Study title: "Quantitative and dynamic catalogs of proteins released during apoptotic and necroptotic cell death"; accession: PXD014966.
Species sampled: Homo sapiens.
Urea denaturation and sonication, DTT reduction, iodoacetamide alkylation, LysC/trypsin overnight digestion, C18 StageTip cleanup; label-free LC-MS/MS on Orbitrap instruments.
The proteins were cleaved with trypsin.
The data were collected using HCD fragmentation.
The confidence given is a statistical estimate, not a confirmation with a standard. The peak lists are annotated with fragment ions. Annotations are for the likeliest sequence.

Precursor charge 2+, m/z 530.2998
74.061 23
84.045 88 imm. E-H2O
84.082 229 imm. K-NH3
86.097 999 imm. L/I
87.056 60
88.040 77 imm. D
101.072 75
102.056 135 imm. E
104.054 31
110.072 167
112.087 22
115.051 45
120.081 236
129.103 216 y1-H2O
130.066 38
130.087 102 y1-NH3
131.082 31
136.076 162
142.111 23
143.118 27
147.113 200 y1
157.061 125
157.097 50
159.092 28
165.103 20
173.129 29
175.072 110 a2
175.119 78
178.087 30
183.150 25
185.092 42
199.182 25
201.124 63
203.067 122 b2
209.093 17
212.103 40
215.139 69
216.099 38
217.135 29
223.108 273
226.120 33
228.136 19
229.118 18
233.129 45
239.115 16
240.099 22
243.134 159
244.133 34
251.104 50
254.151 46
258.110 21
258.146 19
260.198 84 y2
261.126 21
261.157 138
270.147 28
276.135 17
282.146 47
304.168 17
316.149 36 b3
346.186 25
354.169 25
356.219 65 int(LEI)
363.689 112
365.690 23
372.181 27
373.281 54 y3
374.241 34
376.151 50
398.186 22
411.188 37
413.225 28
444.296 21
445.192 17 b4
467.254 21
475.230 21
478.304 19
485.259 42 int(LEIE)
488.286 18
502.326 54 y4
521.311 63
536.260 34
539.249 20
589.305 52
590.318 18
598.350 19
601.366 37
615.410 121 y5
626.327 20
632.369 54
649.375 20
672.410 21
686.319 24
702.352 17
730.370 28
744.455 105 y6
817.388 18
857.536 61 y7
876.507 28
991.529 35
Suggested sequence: SDLEIELLK
Conf.: 0.99
PTMs: none | Calculated monoisotopic mass: 1058.5859 Da | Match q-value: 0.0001 | Source protein: Protein FAM107B (FAM107B, Q9H098) | Protein positions: 78-86 | Organism: Homo sapiens | Residues whose order the peaks leave open: S1-D2